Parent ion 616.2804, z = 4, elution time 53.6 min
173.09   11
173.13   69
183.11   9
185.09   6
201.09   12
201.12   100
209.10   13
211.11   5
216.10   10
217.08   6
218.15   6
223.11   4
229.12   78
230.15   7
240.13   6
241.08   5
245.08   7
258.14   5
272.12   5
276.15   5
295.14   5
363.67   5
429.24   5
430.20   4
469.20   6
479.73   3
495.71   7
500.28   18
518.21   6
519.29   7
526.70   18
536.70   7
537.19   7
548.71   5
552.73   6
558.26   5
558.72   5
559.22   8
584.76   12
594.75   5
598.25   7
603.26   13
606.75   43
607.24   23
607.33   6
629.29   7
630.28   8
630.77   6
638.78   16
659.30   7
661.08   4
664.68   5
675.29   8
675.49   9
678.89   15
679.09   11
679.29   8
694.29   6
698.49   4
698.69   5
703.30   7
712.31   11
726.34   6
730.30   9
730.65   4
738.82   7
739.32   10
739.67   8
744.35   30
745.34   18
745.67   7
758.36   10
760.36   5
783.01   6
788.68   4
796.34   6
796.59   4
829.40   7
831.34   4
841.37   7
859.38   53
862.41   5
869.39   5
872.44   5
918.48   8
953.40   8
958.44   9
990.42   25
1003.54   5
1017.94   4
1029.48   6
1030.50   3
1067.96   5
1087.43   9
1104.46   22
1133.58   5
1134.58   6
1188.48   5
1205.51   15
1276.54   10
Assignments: y5 (500.28), y7 +ED (744.35), y8 +D (859.38), y8++ (430.20), y9 +M (990.42), y9++ (495.71), y10 +N (1104.46), y10++ (552.73), y11 +T (1205.51), y11++ (603.26), y12 +A (1276.54), y12++ (638.78), y13++ +E (703.30), y13+++ (469.20), y14++ +A (738.82), y18++ (953.40), y20++ +TK (1067.96), y20+++ (712.31), y21+++ +V (745.34), b2 +VE (229.12), y7-H2O (726.34), y7-H2O++ (363.67), y8-H2O (841.37), y10-NH3 (1087.43), y11-NH3 (1188.48), y11-NH3++ (594.75), y13-H2O++ (694.29), y14-NH3++ (730.30), b2-H2O (211.11), a2 (201.12), internal AT (173.09), internal AE (201.09), internal TN (216.10), internal DE-CO (217.08), internal TK (230.15), internal DE (245.08), internal AEA (272.12), y14++ isotope (739.32)
First choice: VEVTKDEGQAEATNMDEDAD[-18.0106]GKK (high, 85%)
Modified residues: dehydration on D20 | Mass error: +0.4 ppm | Explained intensity: 53% | Bonds covered: 12 of 22 | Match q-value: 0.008 | Order not fixed by the main ion series: V1-E2, T4-K5, D6-Q9, E17-D18, A19-K23

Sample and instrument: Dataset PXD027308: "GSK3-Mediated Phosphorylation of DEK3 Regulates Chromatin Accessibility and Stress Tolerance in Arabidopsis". The sample under study is from Arabidopsis thaliana. The sample: material: seedling nuclei; time: 10 days old; genotype: DEK3-GFP wild type; treatment: GFP immunoprecipitation; extract: anti-GFP pull-down of cross-linked nuclear extract. Enzyme: trypsin. The spectra come from Q Exactive, and fragmentation was by HCD.